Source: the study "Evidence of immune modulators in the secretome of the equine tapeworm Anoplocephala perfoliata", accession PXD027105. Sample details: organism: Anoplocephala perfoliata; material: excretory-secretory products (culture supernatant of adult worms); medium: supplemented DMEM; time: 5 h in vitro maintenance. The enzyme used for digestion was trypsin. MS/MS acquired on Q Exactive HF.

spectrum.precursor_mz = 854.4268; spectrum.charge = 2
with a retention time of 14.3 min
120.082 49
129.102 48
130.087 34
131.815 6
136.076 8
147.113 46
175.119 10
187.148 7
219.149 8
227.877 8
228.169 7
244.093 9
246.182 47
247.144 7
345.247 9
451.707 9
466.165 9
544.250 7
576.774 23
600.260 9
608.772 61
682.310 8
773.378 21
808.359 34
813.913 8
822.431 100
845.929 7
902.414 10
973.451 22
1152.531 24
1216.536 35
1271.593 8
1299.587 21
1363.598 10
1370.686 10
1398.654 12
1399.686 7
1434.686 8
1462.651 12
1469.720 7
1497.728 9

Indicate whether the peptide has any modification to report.
Yes. What should be reported: oxidation on M3.

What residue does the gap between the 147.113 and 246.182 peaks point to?
Subtraction gives 99.069, which matches the residue mass of valine (V) (99.068).

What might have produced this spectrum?
RAM(ox)VNGQEANEFVVK
Posterior probability: 0.99

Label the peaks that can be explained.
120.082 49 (imm. F)
129.102 48 (y1-H2O+)
130.087 34 (y1-NH3+)
131.815 6 (unassigned)
136.076 8 (unassigned)
147.113 46 (y1+)
175.119 10 (unassigned)
187.148 7 (unassigned)
219.149 8 (internal-FV-CO)
227.877 8 (unassigned)
228.169 7 (y2-H2O+)
244.093 9 (internal-NE)
246.182 47 (y2+)
247.144 7 (internal-FV)
345.247 9 (y3+)
451.707 9 (b8++)
466.165 9 (unassigned)
544.250 7 (b10++)
576.774 23 (unassigned)
600.260 9 (b11-NH3++)
608.772 61 (b11++)
682.310 8 (b12++)
773.378 21 (b7+)
808.359 34 (unassigned)
813.913 8 (unassigned)
822.431 100 (precursor-CH4SO++)
845.929 7 (precursor-NH3++)
902.414 10 (b8+)
973.451 22 (b9+)
1152.531 24 (b11-CH4SO+)
1216.536 35 (b11+)
1271.593 8 (unassigned)
1299.587 21 (unassigned)
1363.598 10 (b12+)
1370.686 10 (unassigned)
1398.654 12 (unassigned)
1399.686 7 (unassigned)
1434.686 8 (a13+)
1462.651 12 (b13+)
1469.720 7 (unassigned)
1497.728 9 (unassigned)